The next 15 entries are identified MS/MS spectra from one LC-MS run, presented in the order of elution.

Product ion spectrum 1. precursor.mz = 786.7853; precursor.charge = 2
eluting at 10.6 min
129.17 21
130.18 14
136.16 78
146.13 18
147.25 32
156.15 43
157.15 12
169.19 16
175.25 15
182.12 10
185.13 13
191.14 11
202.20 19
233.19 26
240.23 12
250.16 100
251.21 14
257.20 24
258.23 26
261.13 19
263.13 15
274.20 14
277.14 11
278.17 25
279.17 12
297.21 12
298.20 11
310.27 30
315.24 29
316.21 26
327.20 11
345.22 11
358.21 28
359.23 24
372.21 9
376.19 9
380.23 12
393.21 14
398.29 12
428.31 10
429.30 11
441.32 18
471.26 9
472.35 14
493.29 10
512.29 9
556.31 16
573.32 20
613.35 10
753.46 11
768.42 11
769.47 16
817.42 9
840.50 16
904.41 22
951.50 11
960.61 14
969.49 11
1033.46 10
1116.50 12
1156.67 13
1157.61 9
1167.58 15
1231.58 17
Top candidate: NYDM[Oxidation]ESNM[Oxidation]DMYK (confidence 98%)
Modified residues: oxidation on M4 and oxidation on M8; Theoretical neutral mass: 1571.5578 Da; Explained intensity: 35%
Explained peaks: 250.16 a2 | 136.16 immonium Y | 147.25 y1 | 310.27 y2 | 278.17 b2 | 904.41 y7 | 129.17 y1-H2O | 261.13 b2-NH3 | 441.32 y3 | 556.31 y4 | 393.21 b3 | 1033.46 y8 | 376.19 b3-NH3 | 817.42 y6 | 512.29 a4

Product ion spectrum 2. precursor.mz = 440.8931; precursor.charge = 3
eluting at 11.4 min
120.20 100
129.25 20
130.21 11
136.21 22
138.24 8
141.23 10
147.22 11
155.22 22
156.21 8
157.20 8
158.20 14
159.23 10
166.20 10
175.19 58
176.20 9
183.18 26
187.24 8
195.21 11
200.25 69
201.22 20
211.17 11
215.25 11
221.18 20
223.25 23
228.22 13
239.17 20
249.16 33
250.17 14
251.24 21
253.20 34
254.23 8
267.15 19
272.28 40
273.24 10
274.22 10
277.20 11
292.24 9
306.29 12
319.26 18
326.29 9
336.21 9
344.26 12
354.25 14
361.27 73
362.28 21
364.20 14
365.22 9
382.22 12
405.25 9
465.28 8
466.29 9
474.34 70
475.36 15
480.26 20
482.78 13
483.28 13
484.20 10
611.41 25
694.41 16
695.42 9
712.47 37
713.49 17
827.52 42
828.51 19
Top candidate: NLEHDTHISVR (confidence 99%)
Modified residues: none; Theoretical neutral mass: 1319.6582 Da; Explained intensity: 40%
Explained peaks: 361.27 y3 | 474.34 y4 | 200.25 a2 | 175.19 y1 | 827.52 y7 | 712.47 y6 | 611.41 y5 | 362.28 y3 13C | 828.51 y7 13C | 713.49 y6 13C | 475.36 y4 13C | 228.22 b2 | 482.78 y8^2 | 306.29 y5^2 | 211.17 b2-NH3 | 274.22 y2 | 466.29 a4

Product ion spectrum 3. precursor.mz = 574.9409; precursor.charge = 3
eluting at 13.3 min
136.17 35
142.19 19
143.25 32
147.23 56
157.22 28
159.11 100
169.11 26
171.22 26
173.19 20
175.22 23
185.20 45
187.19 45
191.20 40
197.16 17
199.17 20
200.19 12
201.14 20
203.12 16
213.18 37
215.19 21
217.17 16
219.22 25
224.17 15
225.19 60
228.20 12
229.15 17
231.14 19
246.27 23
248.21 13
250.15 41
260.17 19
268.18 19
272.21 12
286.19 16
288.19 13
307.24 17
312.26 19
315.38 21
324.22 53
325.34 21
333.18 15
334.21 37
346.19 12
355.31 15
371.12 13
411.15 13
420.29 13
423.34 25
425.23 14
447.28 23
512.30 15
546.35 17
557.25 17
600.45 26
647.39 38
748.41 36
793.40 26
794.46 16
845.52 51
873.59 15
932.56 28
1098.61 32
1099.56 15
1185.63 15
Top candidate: LTWHSPAHDEESSVK (confidence 99%)
Modified residues: none; Theoretical neutral mass: 1721.8009 Da; Explained intensity: 24%
Explained peaks: 159.11 immonium W | 147.23 y1 | 187.19 a2 | 1098.61 y10 | 793.40 y7 or b7 | 246.27 y2 | 215.19 b2 | 197.16 b2-H2O | 333.18 y3 | 1185.63 y11 | 1099.56 y10 13C | 420.29 y4 | 228.20 y2-H2O

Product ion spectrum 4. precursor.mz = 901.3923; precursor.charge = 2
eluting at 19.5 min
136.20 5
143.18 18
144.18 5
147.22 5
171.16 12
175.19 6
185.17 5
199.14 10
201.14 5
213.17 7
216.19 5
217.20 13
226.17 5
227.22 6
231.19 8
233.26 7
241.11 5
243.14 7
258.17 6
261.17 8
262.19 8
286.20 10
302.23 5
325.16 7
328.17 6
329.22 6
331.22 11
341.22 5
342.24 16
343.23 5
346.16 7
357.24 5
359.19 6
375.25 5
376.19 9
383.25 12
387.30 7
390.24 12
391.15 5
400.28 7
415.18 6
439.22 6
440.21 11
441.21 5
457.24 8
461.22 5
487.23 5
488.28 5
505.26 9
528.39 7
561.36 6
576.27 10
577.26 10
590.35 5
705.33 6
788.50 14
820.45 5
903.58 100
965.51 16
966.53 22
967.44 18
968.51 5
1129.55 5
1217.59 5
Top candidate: GLDTEASYPYEAENDK (confidence 98%)
Modified residues: none; Theoretical neutral mass: 1800.7690 Da; Explained intensity: 21%
Explained peaks: 143.18 a2 | 965.51 y8 | 171.16 b2 | 286.20 b3 | 576.27 y5 | 505.26 y4 | 376.19 y3 | 262.19 y2 | 387.30 b4 | 258.17 a3 | 705.33 y6 | 487.23 y4-H2O | 147.22 y1 | 136.20 immonium Y

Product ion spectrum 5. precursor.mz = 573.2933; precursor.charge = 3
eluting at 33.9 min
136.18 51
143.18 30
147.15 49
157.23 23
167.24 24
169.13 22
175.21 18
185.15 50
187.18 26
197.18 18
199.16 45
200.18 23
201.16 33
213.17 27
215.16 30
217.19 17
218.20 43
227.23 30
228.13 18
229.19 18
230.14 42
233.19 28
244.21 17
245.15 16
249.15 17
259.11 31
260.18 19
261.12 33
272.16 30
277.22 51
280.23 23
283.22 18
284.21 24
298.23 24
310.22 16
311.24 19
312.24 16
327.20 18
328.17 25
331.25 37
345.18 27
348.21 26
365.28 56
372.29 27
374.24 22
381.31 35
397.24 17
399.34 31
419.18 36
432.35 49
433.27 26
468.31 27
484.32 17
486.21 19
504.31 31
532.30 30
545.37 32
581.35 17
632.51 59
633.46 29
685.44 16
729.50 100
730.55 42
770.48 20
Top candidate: AAEM[Oxidation]LLDNDPSITLAK (confidence 99%)
Modified residues: oxidation on M4; Theoretical neutral mass: 1716.8604 Da; Explained intensity: 34%
Explained peaks: 729.50 y7 | 632.51 y6 | 365.28 y7^2 | 147.15 y1 | 432.35 y4 | 218.20 y2 | 730.55 y7 13C | 331.25 y3 | 419.18 b4 | 545.37 y5 | 532.30 b5 | 143.18 b2 | 272.16 b3 | 633.46 y6 13C | 244.21 a3

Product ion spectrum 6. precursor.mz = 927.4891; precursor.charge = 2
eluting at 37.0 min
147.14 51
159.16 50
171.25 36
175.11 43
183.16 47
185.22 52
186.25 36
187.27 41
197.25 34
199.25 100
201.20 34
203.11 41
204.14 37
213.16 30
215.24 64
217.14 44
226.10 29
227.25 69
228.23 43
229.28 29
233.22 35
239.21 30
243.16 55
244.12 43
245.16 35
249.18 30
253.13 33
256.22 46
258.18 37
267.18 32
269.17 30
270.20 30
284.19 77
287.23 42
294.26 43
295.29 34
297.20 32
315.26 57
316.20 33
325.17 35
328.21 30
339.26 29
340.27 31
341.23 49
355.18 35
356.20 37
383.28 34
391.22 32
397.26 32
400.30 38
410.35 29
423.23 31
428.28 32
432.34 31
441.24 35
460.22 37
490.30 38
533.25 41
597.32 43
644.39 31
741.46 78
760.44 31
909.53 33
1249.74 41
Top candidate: ILGSGISSSEVVQGM[Oxidation]VFK (confidence 90%)
Modified residues: oxidation on M15; Theoretical neutral mass: 1852.9605 Da; Explained intensity: 19%
Explained peaks: 199.25 a2 | 284.19 b3 | 227.25 b2 | 147.14 y1 | 256.22 a3 | 294.26 y2 | 597.32 y5 | 428.28 b5 | 410.35 b5-H2O

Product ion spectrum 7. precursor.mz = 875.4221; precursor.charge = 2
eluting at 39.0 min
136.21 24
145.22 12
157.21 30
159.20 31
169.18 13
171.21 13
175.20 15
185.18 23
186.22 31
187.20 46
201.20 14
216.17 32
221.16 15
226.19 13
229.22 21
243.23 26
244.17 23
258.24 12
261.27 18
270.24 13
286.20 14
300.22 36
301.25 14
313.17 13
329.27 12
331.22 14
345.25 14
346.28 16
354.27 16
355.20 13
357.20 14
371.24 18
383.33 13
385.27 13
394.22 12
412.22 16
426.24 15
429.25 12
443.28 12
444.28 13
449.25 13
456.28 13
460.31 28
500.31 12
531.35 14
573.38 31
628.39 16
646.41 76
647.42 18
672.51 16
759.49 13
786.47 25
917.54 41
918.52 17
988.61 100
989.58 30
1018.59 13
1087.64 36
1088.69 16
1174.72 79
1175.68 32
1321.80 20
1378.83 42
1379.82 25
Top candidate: GEGQGFSVAMNVLNNGR (confidence 99%)
Modified residues: none; Theoretical neutral mass: 1748.8264 Da; Explained intensity: 63%
Explained peaks: 988.61 y9 | 1174.72 y11 | 646.41 b7-NH3 | 187.20 b2 | 1378.83 y13 | 917.54 y8 | 1087.64 y10 | 216.17 a3 | 1175.68 y11 13C | 159.20 a2 | 573.38 y5 | 989.58 y9 13C | 157.21 y1-H2O | 460.31 y4 | 786.47 y7 | 1379.82 y13 13C | 244.17 b3 | 1321.80 y12 | 647.42 b7-NH3 13C | 918.52 y8 13C | 346.28 y3 | 354.27 b4-H2O | 672.51 y6 | 412.22 b5-NH3 | 1088.69 y10 13C | 175.20 y1 | 226.19 b3-H2O | 169.18 b2-H2O | 429.25 b5 | 329.27 y3-NH3 | 443.28 y4-NH3

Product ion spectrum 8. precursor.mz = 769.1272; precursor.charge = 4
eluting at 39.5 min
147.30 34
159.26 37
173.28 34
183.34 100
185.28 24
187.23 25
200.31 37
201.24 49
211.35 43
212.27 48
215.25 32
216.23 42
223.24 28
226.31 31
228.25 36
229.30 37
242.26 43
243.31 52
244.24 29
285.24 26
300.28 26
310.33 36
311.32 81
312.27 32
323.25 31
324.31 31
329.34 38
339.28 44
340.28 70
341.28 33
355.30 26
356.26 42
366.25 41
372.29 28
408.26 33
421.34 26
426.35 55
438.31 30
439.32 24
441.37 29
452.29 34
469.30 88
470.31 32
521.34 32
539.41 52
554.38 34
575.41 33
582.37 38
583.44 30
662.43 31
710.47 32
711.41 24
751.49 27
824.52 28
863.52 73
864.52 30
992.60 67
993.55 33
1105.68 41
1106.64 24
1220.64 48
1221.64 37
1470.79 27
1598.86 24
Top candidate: ISQPIPNQELQNLGASYDIESNSHQYK (confidence 99%)
Modified residues: none; Theoretical neutral mass: 3072.4789 Da; Explained intensity: 37%
Explained peaks: 311.32 b3-H2O | 863.52 y7 | 992.60 y8 | 426.35 b4 | 539.41 b5 | 201.24 b2 | 1220.64 y10 | 1105.68 y9 | 329.34 b3 | 1221.64 y10 13C | 310.33 y2 | 173.28 a2 | 147.30 y1 | 993.55 y8 13C | 575.41 y4 | 662.43 y5 | 864.52 y7 13C | 438.31 y3 | 1470.79 y12 | 421.34 y3-NH3 | 1106.64 y9 13C | 1598.86 y14

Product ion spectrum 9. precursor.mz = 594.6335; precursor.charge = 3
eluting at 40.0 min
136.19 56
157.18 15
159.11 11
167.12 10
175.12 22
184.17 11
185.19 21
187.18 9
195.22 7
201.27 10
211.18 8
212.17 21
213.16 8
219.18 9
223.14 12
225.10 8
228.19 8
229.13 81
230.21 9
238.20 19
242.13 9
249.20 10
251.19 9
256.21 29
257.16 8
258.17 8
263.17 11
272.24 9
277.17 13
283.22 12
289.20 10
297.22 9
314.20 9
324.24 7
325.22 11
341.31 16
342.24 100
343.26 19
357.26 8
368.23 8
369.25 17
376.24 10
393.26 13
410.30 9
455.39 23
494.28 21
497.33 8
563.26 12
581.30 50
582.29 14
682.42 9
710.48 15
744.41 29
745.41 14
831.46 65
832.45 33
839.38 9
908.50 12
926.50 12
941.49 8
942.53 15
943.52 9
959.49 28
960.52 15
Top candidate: NNLIPSALQSYSTSMR (confidence 99%)
Modified residues: none; Theoretical neutral mass: 1780.8778 Da; Explained intensity: 62%
Explained peaks: 342.24 b3 | 229.13 b2 | 831.46 y7 | 136.19 immonium Y | 581.30 y5 | 832.45 y7 13C | 744.41 y6 | 959.49 y8 | 455.39 b4 | 175.12 y1 | 212.17 b2-NH3 | 494.28 y4 | 960.52 y8 13C | 710.48 b7 | 157.18 y1-H2O | 745.41 y6 13C | 582.29 y5 13C | 393.26 y3 | 325.22 b3-NH3 | 376.24 y3-NH3 | 289.20 y2-NH3 | 682.42 a7 | 314.20 a3 | 228.19 b4^2 | 211.18 b2-H2O | 324.24 b3-H2O

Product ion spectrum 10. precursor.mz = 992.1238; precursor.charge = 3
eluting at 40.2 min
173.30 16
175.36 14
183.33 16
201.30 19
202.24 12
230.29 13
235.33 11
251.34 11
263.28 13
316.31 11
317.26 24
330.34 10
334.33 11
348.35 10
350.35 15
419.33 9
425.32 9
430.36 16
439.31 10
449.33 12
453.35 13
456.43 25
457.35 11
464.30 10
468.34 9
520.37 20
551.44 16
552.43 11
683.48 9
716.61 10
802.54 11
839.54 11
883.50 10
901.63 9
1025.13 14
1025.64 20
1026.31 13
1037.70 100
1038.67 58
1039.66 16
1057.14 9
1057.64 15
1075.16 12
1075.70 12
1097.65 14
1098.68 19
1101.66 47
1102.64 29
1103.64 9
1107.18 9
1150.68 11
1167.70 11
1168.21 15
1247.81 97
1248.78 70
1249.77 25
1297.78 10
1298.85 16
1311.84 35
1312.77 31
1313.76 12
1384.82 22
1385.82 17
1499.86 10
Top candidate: LSNDM[Oxidation]GEVSYVSLDHPIPTGYYPTM[Oxidation]R (confidence 90%)
Modified residues: oxidation on M5 and oxidation on M25; Theoretical neutral mass: 2973.3525 Da; Explained intensity: 25%
Explained peaks: 1101.66 y9 | 1311.84 y11 | 1312.77 y11 13C | 1102.64 y9 13C | 520.37 y4 | 201.30 b2 | 183.33 b2-H2O | 551.44 y9^2 | 1298.85 b12 | 173.30 a2 | 430.36 b4 | 1097.65 y19-H2O^2 | 175.36 y1 | 1057.14 y18^2 | 683.48 y5

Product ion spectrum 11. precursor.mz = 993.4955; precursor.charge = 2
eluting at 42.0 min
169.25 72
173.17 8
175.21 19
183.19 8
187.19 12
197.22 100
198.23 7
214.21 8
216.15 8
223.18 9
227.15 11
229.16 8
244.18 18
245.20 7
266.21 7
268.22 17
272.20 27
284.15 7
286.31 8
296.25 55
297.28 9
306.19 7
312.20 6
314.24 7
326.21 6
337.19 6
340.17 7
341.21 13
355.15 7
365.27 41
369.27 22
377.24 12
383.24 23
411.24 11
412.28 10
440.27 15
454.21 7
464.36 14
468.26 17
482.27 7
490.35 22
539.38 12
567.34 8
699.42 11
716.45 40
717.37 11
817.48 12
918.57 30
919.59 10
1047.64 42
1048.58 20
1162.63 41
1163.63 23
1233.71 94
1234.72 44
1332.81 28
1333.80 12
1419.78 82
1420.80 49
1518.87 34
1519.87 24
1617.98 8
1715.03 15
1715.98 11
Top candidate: DGVPVVSVADETTPELAMR (confidence 99%)
Modified residues: none; Theoretical neutral mass: 1984.9776 Da; Explained intensity: 62%
Explained peaks: 1233.71 y11 | 1419.78 y13 | 1420.80 y13 13C | 1234.72 y11 13C | 1047.64 y9 | 1162.63 y10 | 716.45 y6 | 1518.87 y14 | 918.57 y8 | 1332.81 y12 | 272.20 b3 | 1519.87 y14 13C | 1163.63 y10 13C | 490.35 y4 | 369.27 b4 | 1048.58 y9 13C | 175.21 y1 | 244.18 a3 | 468.26 b5 | 440.27 a5 | 1715.03 y16 | 341.21 a4 | 1333.80 y12 13C | 817.48 y7 | 377.24 y3 | 539.38 a6 | 699.42 y6-NH3 | 717.37 y6 13C | 1715.98 y16 13C | 919.59 y8 13C | 173.17 b2 | 567.34 b6 | 1617.98 y15 | 306.19 y2

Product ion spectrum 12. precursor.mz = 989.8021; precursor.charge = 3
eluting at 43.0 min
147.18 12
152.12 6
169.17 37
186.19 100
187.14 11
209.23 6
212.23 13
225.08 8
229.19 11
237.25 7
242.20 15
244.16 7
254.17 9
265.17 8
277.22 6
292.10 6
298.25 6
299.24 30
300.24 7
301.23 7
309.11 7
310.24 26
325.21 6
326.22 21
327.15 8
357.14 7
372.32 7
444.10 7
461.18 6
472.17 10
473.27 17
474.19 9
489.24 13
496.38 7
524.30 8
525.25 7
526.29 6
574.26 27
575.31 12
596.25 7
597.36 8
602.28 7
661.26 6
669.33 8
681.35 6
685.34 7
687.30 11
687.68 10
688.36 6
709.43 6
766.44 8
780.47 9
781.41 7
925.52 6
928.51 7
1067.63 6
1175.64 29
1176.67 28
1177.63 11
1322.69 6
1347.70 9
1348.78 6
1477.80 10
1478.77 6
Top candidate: GQLQDALSHYHAAVEGDPNNYLTYYK (confidence 90%)
Modified residues: none; Theoretical neutral mass: 2966.3835 Da; Explained intensity: 47%
Explained peaks: 186.19 b2 | 169.17 b2-NH3 | 299.24 b3 | 1175.64 y9 | 574.26 y4 | 310.24 y2 | 473.27 y3 | 575.31 y4 13C | 147.18 y1 | 687.30 y5 | 1347.70 y11 | 524.30 b5-H2O | 669.33 y5-H2O | 237.25 y3^2 | 596.25 b6-NH3 | 709.43 b7-NH3 | 1348.78 y11 13C

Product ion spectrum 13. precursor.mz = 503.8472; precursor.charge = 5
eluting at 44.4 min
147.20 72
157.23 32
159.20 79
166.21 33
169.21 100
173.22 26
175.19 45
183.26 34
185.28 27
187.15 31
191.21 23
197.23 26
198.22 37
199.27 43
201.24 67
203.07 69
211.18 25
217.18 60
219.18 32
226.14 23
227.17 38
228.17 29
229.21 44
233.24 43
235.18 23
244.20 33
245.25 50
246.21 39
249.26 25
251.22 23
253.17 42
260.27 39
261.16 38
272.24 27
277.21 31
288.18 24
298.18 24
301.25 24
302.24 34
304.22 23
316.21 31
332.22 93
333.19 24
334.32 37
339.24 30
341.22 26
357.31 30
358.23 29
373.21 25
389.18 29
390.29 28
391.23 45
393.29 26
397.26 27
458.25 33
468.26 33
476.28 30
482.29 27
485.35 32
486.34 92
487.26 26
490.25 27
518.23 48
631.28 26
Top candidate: SDEWILMSGDHIHHTYSIFVK (confidence 90%)
Modified residues: none; Theoretical neutral mass: 2514.2002 Da; Explained intensity: 24%
Explained peaks: 332.22 b3 | 159.20 immonium W | 147.20 y1 | 203.07 b2 | 518.23 b4 | 175.19 a2 | 246.21 y2 | 490.25 a4 | 197.23 y3^2 | 631.28 b5 | 393.29 y3 | 304.22 a3

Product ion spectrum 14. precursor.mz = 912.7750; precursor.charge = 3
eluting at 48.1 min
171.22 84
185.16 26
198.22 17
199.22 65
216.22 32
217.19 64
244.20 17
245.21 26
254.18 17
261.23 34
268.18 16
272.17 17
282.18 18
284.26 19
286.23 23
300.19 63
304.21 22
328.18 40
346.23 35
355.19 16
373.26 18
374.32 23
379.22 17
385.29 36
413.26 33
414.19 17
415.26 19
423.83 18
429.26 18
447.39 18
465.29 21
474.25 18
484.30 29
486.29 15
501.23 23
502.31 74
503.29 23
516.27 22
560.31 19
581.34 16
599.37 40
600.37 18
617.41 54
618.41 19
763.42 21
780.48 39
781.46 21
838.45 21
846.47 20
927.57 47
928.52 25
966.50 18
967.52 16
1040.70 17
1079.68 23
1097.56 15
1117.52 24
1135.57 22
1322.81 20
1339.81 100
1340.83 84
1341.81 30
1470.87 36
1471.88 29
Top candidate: QSSESPFTTSTIMPSDIFYDKLNK (confidence 90%)
Modified residues: none; Theoretical neutral mass: 2735.3000 Da; Explained intensity: 47%
Explained peaks: 1339.81 y11 | 1340.83 y11 13C | 502.31 y4 | 617.41 y5 | 927.57 y7 | 599.37 y5-H2O or b6-NH3 | 780.48 y6 | 1470.87 y12 | 261.23 y2 | 216.22 b2 | 1471.88 y12 13C | 928.52 y7 13C | 374.32 y3 | 503.29 y4 13C | 286.23 b3-NH3 | 501.23 b5-H2O | 1135.57 b11-H2O | 763.42 b7 | 781.46 y6 13C | 846.47 b8-H2O | 1322.81 y11-NH3 | 415.26 b4-NH3 | 618.41 y5 13C | 244.20 y2-NH3 | 1040.70 y8 | 198.22 b2-H2O

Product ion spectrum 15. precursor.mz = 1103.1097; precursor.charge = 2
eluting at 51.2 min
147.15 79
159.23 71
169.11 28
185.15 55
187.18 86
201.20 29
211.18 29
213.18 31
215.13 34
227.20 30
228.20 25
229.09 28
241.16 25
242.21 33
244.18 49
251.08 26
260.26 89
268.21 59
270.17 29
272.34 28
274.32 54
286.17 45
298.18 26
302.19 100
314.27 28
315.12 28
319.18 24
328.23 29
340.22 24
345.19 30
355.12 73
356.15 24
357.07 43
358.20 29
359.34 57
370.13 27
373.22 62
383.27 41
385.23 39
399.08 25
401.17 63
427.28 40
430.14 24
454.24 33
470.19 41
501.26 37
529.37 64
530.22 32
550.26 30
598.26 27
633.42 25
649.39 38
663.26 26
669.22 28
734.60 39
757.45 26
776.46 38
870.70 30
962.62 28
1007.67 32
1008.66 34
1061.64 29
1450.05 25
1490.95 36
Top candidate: VSVDADQADALLHLLDAVVIK (confidence 99%)
Modified residues: none; Theoretical neutral mass: 2204.2052 Da; Explained intensity: 37%
Explained peaks: 260.26 y2 | 187.18 b2 | 147.15 y1 | 159.23 a2 | 529.37 y5 | 401.17 b4 | 373.22 a4 | 268.21 b3-H2O | 359.34 y3 | 286.17 b3 | 383.27 b4-H2O | 1490.95 y14 | 454.24 b5-H2O | 242.21 y2-H2O | 1007.67 y9 | 870.70 y8 | 169.11 b2-H2O | 757.45 y7

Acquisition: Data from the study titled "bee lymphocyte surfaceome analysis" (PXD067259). The origin of the sample is Apis mellifera. The study maps the cell surface proteome (surfaceome) of honey bee hemocytes to catalogue proteins that mediate immune cell interactions. Hemocytes were shaved with trypsin to release surface peptides, which were analysed by shotgun proteomics alongside transcriptomics. Sample details: material: hemocytes; extract: cell-surface tryptic shaving peptides. Digestion of the proteins employed trypsin. Tandem mass spectra were obtained on Orbitrap Exploris 240 by means of HCD fragmentation. Fragment masses are of low resolution, good to about 0.5 m/z.